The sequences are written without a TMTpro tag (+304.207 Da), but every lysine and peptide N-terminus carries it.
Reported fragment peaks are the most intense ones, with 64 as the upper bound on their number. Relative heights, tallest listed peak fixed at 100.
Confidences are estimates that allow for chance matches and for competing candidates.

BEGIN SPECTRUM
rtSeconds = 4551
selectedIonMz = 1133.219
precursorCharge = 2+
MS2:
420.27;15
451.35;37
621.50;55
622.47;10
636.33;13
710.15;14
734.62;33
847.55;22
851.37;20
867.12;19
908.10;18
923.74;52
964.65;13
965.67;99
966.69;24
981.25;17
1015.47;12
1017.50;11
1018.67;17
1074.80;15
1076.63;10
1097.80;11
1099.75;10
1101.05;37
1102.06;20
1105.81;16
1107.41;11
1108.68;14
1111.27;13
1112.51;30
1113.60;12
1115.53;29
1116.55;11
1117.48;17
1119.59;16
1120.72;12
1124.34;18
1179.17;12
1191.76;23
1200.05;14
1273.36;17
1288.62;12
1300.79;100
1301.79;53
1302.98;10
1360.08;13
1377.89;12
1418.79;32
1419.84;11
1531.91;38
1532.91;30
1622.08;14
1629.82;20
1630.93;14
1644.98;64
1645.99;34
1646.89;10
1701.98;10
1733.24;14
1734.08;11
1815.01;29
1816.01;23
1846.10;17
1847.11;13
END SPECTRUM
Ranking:
1) DIKPENLLLGLK - 99%
Modifications: only the fixed ones | Formula: C86[13C]21H184N18[15N]6O27 | Explained intensity: 64% | Cleavages seen: 9 of 11 | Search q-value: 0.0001 | Protein: Aurora kinase B (AURKB, Q96GD4) | Location: 200-211 | Observed mass: 2264.423 Da | Residues whose order the peaks leave open: P4-E5, N6-L7
Annotated peaks: 420.27 [b1], 451.35 [y1], 621.50 [y3], 622.47 [y3 iso1], 734.62 [y4], 847.55 [y5], 867.12 [y10^2], 908.10 [b11^2], 923.74 [y11^2], 965.67 [b3], 966.69 [b3 iso1], 1074.80 [y7], 1124.34 [parent-18^2], 1191.76 [b5], 1288.62 [b6-17], 1300.79 [y9], 1301.79 [y9 iso1], 1418.79 [b7], 1419.84 [b7 iso1], 1531.91 [b8], 1532.91 [b8 iso1], 1644.98 [b9], 1645.99 [b9 iso1], 1701.98 [b10], 1733.24 [y10], 1734.08 [y10 iso1], 1815.01 [b11], 1816.01 [b11 iso1], 1846.10 [y11], 1847.11 [y11 iso1]

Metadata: The sample material stems from Homo sapiens. Sample details: strain: HEK293T; material: cultured cells; extract: AHA-labelled newly synthesized proteins, streptavidin enrichment. The sample was digested using trypsin. Fragmentation by CID; spectra measured on Orbitrap Fusion Lumos. Fragment m/z values are accurate only to about 0.5.